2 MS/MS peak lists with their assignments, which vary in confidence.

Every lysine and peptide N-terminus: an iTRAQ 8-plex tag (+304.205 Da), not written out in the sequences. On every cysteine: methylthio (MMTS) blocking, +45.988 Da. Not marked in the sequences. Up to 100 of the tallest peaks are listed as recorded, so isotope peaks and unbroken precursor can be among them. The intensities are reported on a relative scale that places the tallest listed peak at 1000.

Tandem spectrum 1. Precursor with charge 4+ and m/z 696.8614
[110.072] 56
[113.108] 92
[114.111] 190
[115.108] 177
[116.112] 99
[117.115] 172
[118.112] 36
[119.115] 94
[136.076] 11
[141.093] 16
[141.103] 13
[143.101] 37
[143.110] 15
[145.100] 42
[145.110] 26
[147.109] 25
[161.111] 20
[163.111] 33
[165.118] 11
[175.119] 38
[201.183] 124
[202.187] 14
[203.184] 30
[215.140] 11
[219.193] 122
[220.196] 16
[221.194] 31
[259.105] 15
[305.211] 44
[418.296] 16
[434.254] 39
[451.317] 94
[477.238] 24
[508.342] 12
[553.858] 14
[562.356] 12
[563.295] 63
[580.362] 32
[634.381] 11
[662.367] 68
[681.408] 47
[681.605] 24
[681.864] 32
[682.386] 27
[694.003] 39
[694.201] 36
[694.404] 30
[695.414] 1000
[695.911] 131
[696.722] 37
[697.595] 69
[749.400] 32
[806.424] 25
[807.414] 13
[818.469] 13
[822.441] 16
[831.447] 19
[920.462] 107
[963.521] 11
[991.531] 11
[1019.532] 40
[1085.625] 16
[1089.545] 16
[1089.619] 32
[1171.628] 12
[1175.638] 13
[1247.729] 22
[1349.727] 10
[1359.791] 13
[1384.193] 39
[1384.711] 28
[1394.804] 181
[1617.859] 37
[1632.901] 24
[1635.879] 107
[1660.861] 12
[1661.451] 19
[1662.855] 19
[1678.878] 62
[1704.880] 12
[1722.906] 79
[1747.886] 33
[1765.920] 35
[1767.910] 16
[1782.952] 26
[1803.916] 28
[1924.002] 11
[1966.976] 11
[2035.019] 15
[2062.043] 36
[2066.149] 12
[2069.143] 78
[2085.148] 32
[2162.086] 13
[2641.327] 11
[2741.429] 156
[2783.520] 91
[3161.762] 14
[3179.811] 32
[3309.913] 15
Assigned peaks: 113.108 reporter ion; 114.111 reporter ion; 115.108 reporter ion; 116.112 reporter ion; 117.115 reporter ion; 118.112 reporter ion; 119.115 reporter ion; 305.211 tag ion; 451.317 y1; 562.356 y2-H2O; 580.362 y2; 694.404 y4; 963.521 y7; 1803.916 b13-H2O
First choice: SDFGRDRGPFRPEPGDGGEK 35%; or none of these 65%

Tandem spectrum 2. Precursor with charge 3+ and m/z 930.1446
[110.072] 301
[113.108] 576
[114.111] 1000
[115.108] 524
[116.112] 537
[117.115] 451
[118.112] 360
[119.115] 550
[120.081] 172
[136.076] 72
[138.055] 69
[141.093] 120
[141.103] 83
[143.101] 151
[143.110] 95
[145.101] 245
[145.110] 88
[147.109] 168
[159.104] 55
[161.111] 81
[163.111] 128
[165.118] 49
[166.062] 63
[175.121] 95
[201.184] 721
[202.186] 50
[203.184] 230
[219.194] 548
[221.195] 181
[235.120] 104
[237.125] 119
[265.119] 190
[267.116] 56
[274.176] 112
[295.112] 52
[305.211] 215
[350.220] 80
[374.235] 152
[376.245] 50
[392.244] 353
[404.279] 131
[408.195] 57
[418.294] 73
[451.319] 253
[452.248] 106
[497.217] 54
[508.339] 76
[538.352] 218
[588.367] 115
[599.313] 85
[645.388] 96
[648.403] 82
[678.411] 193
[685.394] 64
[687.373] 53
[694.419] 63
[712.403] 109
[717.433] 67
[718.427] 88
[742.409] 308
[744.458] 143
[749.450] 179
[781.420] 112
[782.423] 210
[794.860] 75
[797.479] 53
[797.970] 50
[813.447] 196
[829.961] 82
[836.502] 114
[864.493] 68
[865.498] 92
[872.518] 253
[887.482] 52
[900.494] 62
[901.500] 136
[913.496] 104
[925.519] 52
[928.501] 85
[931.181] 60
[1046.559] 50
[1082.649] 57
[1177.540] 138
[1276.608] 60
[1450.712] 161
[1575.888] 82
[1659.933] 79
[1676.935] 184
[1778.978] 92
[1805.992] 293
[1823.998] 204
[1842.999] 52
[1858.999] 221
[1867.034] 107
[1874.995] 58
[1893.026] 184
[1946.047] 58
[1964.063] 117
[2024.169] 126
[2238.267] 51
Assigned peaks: 110.072 imm. H; 113.108 reporter ion; 114.111 reporter ion; 115.108 reporter ion; 116.112 reporter ion; 117.115 reporter ion; 118.112 reporter ion; 119.115 reporter ion; 305.211 tag ion; 392.244 b1; 451.319 y1; 538.352 y2; 588.367 b3; 645.388 b4; 678.411 y4-CH4SO; 685.394 y3; 742.409 y4; 744.458 b5; 749.450 y5-CH4SO; 813.447 y5; 829.961 b13-H2O²⁺; 872.518 b6; 1082.649 b8; 1575.888 b12; 1676.935 b13; 1805.992 b14-H2O; 1823.998 b14
First choice: SPVGVQPILNEHTFCAGM[+15.9949]SK isolated at M+3 98%

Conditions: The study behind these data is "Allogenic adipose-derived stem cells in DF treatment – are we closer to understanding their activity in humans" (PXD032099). The biological source of the sample is Homo sapiens. Sample details: material: wound scraping; clinical group: neuropathic diabetic foot ulcer. For digestion, trypsin was used. The data come from Q Exactive. Fragment peaks have been charge-reduced to 1+ wherever their charge could be determined.